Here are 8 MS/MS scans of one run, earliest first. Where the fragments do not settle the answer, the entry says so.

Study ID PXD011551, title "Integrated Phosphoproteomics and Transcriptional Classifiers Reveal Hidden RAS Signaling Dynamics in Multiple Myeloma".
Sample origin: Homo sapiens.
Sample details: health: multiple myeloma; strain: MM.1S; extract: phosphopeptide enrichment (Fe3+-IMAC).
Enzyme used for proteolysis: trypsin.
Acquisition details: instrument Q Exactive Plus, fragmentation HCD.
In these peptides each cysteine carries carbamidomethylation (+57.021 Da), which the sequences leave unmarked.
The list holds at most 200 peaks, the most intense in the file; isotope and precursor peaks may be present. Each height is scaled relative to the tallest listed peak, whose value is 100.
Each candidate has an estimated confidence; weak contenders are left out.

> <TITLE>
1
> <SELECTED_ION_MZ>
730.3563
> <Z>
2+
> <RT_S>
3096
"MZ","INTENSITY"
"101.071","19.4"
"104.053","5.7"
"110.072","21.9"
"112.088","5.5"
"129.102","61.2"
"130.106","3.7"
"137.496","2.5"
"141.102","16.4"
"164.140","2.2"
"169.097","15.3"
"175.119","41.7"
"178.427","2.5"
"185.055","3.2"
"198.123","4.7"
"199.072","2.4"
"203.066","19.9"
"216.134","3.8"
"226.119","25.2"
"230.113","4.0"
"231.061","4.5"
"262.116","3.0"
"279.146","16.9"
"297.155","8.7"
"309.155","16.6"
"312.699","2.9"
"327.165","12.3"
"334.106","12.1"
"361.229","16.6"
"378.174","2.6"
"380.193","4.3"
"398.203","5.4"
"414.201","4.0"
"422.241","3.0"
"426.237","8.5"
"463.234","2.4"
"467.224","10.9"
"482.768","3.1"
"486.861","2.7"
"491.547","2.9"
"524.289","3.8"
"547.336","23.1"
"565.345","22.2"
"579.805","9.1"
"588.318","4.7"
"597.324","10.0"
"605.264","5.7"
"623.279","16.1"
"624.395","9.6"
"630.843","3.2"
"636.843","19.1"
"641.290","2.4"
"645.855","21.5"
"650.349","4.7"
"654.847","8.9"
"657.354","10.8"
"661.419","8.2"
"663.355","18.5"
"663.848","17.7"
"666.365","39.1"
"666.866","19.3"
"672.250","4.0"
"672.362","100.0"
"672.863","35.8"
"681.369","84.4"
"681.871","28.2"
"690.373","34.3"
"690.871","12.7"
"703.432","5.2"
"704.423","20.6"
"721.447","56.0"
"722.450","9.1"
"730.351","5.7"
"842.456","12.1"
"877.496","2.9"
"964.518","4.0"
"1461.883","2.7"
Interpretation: APQTSSS(+79.97)PPPVRR (0.90)
PTMs: phosphorylation on S7 | Explained intensity: 42% | Protein's organism: Homo sapiens | Precursor neutral mass: 1458.698 Da
Labelled peaks:
ion	m/z
y1 +R	175.12
y5	624.40
y6 +P	721.45
y6++	361.23
b2 +AP	169.10
b3 +Q	297.16
b4 +T	398.20
y6-NH3	704.42
y8-H3PO4	877.50
y9-H3PO4++	482.77
y11-H3PO4++	597.32
y12-H3PO4++	645.86
b3-H2O	279.15
b4-H2O	380.19
b5-H2O	467.22
b7-H3PO4	641.29
a2	141.10
precursor-H3PO4++	681.37
int. PQT-H2O	309.16
int. PQT	327.17
int. PQTS	414.20
int. PPPVR	547.34
immonium Q	101.07
immonium R-NH3	112.09
precursor-H3PO4++ isotope	681.87
y6 isotope	722.45

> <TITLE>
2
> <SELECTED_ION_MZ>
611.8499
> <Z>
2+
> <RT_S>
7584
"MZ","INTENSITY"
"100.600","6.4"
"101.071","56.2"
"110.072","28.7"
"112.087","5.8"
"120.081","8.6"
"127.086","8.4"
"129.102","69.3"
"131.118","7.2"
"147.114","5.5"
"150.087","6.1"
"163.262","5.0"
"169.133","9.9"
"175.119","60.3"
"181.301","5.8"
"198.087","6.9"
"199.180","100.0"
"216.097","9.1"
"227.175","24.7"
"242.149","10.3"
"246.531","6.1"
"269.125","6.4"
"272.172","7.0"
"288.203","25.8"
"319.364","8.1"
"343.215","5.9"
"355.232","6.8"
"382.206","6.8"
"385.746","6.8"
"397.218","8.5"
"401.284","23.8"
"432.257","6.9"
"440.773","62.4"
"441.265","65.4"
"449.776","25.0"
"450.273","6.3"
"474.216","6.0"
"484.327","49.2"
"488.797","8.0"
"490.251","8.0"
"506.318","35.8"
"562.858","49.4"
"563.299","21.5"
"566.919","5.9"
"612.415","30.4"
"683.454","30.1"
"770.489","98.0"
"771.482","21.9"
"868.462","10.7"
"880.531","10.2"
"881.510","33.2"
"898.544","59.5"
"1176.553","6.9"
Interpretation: LLQSAKT(+79.97)ILR (0.98)
PTMs: phosphorylation on T7 | Explained intensity: 59% | Protein's organism: Homo sapiens | Precursor neutral mass: 1221.685 Da
Labelled peaks:
ion	m/z
y1 +R	175.12
y2 +L	288.20
y3 +I	401.28
y7	868.46
b2 +LL	227.18
b3 +Q	355.23
y4-H3PO4	484.33
y6-H3PO4	683.45
y7-H3PO4	770.49
y7-H3PO4++	385.75
y8-H3PO4	898.54
y8-H3PO4++	449.78
y8-NH3++	490.25
y9-H3PO4++	506.32
a2	199.18
precursor-H3PO4++	562.86
int. QS-H2O	198.09
int. QS	216.10
int. LQ	242.15
immonium Q	101.07
immonium R-NH3	112.09
y8-H3PO4++ isotope	450.27

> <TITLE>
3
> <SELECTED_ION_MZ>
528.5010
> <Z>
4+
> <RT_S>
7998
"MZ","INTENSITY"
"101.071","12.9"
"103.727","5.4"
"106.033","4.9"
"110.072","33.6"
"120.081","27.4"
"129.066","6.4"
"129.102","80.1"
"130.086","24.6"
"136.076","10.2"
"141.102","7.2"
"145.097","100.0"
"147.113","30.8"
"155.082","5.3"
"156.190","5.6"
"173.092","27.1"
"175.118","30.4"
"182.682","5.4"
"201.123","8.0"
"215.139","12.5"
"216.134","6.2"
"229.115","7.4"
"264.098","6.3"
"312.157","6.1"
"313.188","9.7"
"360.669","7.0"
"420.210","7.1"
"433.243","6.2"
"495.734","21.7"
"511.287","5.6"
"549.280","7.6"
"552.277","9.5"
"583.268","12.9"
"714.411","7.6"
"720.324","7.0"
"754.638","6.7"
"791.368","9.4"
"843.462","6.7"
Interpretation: TANPS(+79.97)KTIDLGAAAHYTGDK (0.60); TANPSKT(+79.97)IDLGAAAHYTGDK (0.25)
Too few site-determining ions to place the modification firmly.
Protein's organism: Homo sapiens | Precursor neutral mass: 2109.975 Da
Labelled peaks for the leading candidate:
ion	m/z
y1 +K	147.11
y4 +TGD	420.21
y5 +Y	583.27
y6 +H	720.32
y6++	360.67
y7 +A	791.37
y10++ +GAA	495.73
y11++ +L	552.28
b2 +TA	173.09
y1-H2O	129.10
y1-NH3	130.09
b2-H2O	155.08
a2	145.10
int. GA-CO	101.07
int. GA	129.07
int. TI	215.14
int. LGAA	313.19
immonium H	110.07
immonium Y	136.08

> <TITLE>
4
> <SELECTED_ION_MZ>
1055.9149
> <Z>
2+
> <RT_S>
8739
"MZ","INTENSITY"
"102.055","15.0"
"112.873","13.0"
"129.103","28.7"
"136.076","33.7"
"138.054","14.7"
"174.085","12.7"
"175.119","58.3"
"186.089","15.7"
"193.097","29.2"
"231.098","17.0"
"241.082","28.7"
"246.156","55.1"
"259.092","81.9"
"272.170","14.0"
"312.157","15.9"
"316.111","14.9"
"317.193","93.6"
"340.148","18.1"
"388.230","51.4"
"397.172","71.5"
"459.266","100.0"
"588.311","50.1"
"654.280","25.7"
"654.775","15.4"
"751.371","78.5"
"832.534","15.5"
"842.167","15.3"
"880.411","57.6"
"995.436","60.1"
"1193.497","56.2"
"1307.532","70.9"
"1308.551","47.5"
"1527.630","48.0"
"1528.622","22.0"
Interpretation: EEVGAGYNS(+79.97)EDEYEAAAAR (0.99)
PTMs: phosphorylation on S9 | Explained intensity: 84% | Protein's organism: Homo sapiens | Precursor neutral mass: 2109.815 Da
Labelled peaks:
ion	m/z
y1 +R	175.12
y2 +A	246.16
y3 +A	317.19
y4 +A	388.23
y5 +A	459.27
y6 +E	588.31
y7 +Y	751.37
y8 +E	880.41
y9 +D	995.44
b2 +EE	259.09
y11-H3PO4	1193.50
y12-H3PO4	1307.53
y12-H3PO4++	654.28
y14-H3PO4	1527.63
b2-H2O	241.08
b3-H2O	340.15
b4-H2O	397.17
a1	102.06
a2	231.10
int. GAG	186.09
immonium Y	136.08
y12-H3PO4++ isotope	654.78
y14-H3PO4 isotope	1528.62

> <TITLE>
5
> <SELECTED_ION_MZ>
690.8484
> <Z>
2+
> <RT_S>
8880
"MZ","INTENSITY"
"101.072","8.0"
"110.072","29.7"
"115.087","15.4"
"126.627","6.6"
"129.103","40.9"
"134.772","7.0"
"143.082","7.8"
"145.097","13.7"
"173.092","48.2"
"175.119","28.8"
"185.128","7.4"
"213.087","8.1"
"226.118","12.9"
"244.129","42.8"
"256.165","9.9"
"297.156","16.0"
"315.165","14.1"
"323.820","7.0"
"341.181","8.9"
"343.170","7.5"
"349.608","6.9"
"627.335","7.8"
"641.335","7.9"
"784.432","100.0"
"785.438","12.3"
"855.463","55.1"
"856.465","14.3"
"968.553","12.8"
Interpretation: TAAALAPAS(+79.97)LTSAR (0.60); TAAALAPASLT(+79.97)SAR (0.30)
Too few site-determining ions to place the modification firmly.
Protein's organism: Homo sapiens | Precursor neutral mass: 1379.682 Da
Labelled peaks for the leading candidate:
ion	m/z
y1 +R	175.12
b2 +TA	173.09
b3 +A	244.13
b4 +A	315.17
y8-H3PO4	784.43
y9-H3PO4	855.46
y10-H3PO4	968.55
b3-H2O	226.12
b4-H2O	297.16
a2	145.10
int. AA-CO	115.09
int. AA	143.08
int. AL	185.13
int. AAL	256.17
y8-H3PO4 isotope	785.44
y9-H3PO4 isotope	856.47

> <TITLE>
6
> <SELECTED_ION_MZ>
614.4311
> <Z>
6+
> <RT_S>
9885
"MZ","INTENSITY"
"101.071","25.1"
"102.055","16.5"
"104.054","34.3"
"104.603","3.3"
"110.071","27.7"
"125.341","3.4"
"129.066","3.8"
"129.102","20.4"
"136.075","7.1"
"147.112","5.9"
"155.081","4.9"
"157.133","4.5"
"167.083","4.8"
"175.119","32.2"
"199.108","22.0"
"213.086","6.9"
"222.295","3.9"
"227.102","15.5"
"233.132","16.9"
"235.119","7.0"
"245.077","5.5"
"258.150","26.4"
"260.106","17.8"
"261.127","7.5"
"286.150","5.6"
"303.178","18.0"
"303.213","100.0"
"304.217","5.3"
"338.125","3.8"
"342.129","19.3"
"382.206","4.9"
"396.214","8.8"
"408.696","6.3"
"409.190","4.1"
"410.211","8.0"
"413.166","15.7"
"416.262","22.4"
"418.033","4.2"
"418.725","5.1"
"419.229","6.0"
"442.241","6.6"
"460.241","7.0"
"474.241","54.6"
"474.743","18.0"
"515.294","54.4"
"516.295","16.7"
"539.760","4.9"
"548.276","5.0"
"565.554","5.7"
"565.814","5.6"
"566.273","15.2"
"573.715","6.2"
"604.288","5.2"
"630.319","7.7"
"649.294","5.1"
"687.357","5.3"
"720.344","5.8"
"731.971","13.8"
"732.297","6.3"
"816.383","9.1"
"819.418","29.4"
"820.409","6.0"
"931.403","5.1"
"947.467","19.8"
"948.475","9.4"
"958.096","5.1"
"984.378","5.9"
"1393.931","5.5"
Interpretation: M(+15.99)LPHAPGVQMQAIPEDAVHEDS(+79.97)GDEDGEDPDKR (0.90)
PTMs: oxidation on M1 and phosphorylation on S22 | Explained intensity: 75% | Protein's organism: Homo sapiens | Precursor neutral mass: 3680.543 Da
Labelled peaks:
ion	m/z
y1 +R	175.12
y2 +K	303.21
y4 +PD	515.29
y4++	258.15
y5 +D	630.32
y7 +GE	816.38
y7++	408.70
y8 +D	931.40
b2 +M(+15.99)L	261.13
b5 +PHA	566.27
b7 +PG	720.34
b8 +V	819.42
b8++	410.21
b9 +Q	947.47
b9++	474.24
b10++ +M	539.76
a2	233.13
int. PG	155.08
int. PE-CO	199.11
int. DP	213.09
int. PE	227.10
int. PH	235.12
int. ED	245.08
int. QM	260.11
int. PED	342.13
int. PGVQ	382.21
int. PEDA	413.17
int. PEDAVH	649.29
immonium Q	101.07
immonium E	102.06
immonium M	104.05
immonium H	110.07
y2 isotope	304.22
b9++ isotope	474.74
y4 isotope	516.30
b9 isotope	948.48

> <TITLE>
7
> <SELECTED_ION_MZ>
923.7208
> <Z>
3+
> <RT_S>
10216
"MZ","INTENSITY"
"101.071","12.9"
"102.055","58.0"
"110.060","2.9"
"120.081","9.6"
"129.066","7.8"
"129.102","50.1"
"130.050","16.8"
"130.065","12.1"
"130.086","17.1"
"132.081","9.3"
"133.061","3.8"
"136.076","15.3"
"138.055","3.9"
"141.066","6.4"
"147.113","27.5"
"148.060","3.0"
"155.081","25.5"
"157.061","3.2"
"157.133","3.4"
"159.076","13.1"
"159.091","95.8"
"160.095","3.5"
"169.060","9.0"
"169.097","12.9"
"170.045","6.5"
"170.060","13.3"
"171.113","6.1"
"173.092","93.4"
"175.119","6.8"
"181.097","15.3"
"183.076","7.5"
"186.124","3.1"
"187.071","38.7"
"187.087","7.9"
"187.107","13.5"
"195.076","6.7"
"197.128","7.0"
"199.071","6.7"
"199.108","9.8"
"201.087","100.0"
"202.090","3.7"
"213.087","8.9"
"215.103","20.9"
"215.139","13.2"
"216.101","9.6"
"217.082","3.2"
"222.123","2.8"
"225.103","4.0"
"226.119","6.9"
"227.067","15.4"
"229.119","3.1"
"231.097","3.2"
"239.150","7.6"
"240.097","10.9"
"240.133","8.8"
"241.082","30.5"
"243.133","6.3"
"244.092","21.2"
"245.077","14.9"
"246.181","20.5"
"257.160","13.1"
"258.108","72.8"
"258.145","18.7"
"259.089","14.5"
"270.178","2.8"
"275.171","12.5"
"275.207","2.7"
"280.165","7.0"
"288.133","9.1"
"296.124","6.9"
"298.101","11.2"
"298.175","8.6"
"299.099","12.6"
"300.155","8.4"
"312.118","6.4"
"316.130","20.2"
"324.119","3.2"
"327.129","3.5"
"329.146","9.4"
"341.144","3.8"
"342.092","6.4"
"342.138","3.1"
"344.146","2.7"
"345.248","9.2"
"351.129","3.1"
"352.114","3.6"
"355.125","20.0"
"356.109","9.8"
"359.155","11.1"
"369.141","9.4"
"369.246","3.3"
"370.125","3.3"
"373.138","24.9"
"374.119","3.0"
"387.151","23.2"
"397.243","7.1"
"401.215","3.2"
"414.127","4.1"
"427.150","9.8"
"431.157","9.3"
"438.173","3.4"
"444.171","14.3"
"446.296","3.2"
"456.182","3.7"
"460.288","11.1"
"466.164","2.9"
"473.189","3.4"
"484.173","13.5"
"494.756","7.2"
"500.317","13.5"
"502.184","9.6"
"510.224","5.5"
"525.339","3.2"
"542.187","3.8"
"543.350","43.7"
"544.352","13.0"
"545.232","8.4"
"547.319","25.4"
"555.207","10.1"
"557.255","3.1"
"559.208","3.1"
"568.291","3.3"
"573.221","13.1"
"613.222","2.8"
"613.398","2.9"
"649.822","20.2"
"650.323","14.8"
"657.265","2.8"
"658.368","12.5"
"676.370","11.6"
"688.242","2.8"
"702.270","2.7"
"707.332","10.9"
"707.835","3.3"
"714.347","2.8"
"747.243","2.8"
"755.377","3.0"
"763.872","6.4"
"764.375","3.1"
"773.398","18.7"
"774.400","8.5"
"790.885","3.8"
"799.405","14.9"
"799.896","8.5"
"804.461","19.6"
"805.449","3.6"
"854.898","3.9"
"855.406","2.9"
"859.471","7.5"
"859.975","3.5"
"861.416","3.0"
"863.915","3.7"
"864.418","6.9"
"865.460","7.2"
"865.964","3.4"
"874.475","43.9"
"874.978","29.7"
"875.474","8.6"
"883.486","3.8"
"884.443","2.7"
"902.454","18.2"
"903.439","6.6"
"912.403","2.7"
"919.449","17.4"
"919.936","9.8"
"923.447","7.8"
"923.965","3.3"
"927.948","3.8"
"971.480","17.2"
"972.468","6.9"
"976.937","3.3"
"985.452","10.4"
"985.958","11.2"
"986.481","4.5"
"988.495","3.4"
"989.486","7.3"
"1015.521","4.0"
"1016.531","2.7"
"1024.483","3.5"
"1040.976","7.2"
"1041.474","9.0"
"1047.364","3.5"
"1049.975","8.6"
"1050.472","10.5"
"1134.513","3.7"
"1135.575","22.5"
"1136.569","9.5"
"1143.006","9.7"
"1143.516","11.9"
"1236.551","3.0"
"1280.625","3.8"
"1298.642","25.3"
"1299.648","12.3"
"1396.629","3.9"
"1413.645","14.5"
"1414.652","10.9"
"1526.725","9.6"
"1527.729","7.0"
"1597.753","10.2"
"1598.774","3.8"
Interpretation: AEGEWEDQEALDYFS(+79.97)DKESGKQK (0.99)
PTMs: phosphorylation on S15 | Explained intensity: 52% | Protein's organism: Homo sapiens | Precursor neutral mass: 2768.141 Da
Labelled peaks:
ion	m/z
y1 +K	147.11
y2 +Q	275.17
y4 +GK	460.29
y5 +S	547.32
y7 +KE	804.46
y16++	976.94
b2 +AE	201.09
b3 +G	258.11
b4 +E	387.15
b6 +WE	702.27
y1-H2O	129.10
y1-NH3	130.09
y2-H2O	257.16
y2-NH3	258.15
y8-NH3	902.45
y9-H3PO4++	494.76
y10-H3PO4	1135.58
y10-H3PO4++	568.29
y11-H3PO4	1298.64
y11-H3PO4++	649.82
y12-H3PO4++	707.33
y13-H3PO4++	763.87
y15-H3PO4++	863.92
y16-H3PO4++	927.95
y17-H3PO4++	985.45
y18-H3PO4++	1049.98
b2-H2O	183.08
b3-H2O	240.10
b4-H2O	369.14
a2	173.09
a4	359.16
int. EG-CO	159.08
int. EG-H2O	169.06
int. GK	186.12
int. EG	187.07
int. ES-H2O	199.07
int. ES	217.08
int. ED-H2O	227.07
int. LD	229.12
int. DQ	244.09
int. ED	245.08
int. EW-CO	288.13
int. ALD	300.16
int. EW	316.13
int. QEA	329.15
int. EDQ-H2O	355.13
int. EDQ	373.14
int. SGKQ	401.22
int. WED	431.16
int. DQEA	444.17
immonium Q	101.07
immonium E	102.06
immonium F	120.08
immonium Y	136.08
immonium W	159.09
immonium W isotope	160.10
b2 isotope	202.09
y11-H3PO4++ isotope	650.32
y12-H3PO4++ isotope	707.84
y13-H3PO4++ isotope	764.38
y15-H3PO4++ isotope	864.42
y17-H3PO4++ isotope	985.96
y18-H3PO4++ isotope	1050.47
y10-H3PO4 isotope	1136.57
y11-H3PO4 isotope	1299.65

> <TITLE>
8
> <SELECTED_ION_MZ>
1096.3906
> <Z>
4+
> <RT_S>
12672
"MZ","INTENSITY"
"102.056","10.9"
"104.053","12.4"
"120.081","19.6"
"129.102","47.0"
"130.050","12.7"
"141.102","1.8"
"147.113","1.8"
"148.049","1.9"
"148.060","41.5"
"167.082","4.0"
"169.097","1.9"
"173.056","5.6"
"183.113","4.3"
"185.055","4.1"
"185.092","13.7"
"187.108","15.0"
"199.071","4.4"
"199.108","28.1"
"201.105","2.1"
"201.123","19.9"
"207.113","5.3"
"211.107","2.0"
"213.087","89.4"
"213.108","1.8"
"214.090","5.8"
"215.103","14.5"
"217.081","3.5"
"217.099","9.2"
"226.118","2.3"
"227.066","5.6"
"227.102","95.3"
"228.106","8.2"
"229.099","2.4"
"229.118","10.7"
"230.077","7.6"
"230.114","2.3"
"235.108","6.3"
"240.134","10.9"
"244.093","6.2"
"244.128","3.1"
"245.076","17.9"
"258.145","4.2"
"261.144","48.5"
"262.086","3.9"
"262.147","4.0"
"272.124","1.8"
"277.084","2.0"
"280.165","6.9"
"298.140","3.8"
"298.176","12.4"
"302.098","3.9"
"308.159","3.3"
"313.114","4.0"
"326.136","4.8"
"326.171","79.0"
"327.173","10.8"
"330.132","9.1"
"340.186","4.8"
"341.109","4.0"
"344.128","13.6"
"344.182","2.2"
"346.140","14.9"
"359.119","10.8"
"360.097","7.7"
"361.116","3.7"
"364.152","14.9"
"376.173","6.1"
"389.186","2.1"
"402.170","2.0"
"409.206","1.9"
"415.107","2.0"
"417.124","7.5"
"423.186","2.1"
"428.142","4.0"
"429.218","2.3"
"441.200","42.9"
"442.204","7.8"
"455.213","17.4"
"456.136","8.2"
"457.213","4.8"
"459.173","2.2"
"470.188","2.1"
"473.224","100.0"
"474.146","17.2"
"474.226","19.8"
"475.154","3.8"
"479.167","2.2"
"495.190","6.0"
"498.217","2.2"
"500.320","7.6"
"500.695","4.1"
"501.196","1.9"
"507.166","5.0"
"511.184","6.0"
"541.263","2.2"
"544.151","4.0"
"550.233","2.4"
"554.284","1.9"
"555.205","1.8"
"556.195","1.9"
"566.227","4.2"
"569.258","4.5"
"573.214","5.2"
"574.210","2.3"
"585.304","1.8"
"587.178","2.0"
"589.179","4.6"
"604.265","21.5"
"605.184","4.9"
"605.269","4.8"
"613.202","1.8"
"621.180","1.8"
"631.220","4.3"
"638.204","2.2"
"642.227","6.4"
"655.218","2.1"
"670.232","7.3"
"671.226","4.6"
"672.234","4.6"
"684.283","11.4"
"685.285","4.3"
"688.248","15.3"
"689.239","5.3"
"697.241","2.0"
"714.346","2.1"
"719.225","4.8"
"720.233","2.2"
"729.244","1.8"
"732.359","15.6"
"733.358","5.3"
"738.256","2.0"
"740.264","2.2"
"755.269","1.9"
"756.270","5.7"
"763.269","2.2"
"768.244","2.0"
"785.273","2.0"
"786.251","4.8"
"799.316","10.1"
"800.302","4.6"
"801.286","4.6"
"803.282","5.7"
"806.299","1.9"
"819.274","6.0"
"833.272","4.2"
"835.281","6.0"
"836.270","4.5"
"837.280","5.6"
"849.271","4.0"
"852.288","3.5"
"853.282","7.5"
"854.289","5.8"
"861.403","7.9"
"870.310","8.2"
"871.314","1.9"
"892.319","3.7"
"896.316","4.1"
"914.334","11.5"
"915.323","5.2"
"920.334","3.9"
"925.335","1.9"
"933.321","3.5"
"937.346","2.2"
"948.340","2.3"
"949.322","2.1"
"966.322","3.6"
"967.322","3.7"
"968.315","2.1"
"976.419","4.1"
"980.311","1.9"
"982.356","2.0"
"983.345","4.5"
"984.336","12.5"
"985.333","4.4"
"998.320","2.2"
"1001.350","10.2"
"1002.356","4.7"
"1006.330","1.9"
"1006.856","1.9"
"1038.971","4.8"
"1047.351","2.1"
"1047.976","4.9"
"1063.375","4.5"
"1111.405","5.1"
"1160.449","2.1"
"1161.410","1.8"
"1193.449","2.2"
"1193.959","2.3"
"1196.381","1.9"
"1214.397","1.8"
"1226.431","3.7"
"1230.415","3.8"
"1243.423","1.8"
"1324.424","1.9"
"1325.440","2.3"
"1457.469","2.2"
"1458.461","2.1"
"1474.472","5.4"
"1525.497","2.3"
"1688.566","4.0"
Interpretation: FSEMM(+15.99)NNMGGDEDVDLPEVDGADDDS(+79.97)QDS(+79.97)DDEKMPDLE (0.60); FSEM(+15.99)MNNMGGDEDVDLPEVDGADDDS(+79.97)QDS(+79.97)DDEKMPDLE (0.30)
Too few site-determining ions to place the modification firmly.
Protein's organism: Homo sapiens | Precursor neutral mass: 4381.533 Da
Labelled peaks for the leading candidate:
ion	m/z
y1 +E	148.06
y2 +L	261.14
y3 +D	376.17
y4 +P	473.22
y5 +M	604.27
y6 +K	732.36
y7 +E	861.40
y8 +D	976.42
b2 +FS	235.11
b3 +E	364.15
b4 +M	495.19
b5 +M(+15.99)	642.23
b6 +N	756.27
b7 +N	870.31
b8 +M	1001.35
b11 +GGD	1230.42
y1-H2O	130.05
y4-H2O	455.21
y6-H2O	714.35
b2-H2O	217.10
b3-H2O	346.14
b6-H2O	738.26
b7-NH3	853.28
b8-H2O	983.35
b8-NH3	984.34
b13-NH3	1457.47
a2	207.11
int. GGD	230.08
int. DGA	244.09
int. VDG	272.12
int. GDE	302.10
int. DLP	326.17
int. DVD	330.13
int. LPE	340.19
int. MPD	344.13
int. GGDE	359.12
int. MGGD	361.12
int. EKM	389.19
int. GDED	417.12
int. PEVD	441.20
int. MPDL	457.21
int. DEDV	459.17
int. PEVDG	498.22
int. MM(+15.99)NN	507.17
int. PEVDGA	569.26
immonium E	102.06
immonium M	104.05
immonium F	120.08
y2 isotope	262.15
int. DLP isotope	327.17
int. PEVD isotope	442.20
y4 isotope	474.23
y5 isotope	605.27
y6 isotope	733.36
b7-NH3 isotope	854.29
b7 isotope	871.31
b8-NH3 isotope	985.33
b8 isotope	1002.36
b13-NH3 isotope	1458.46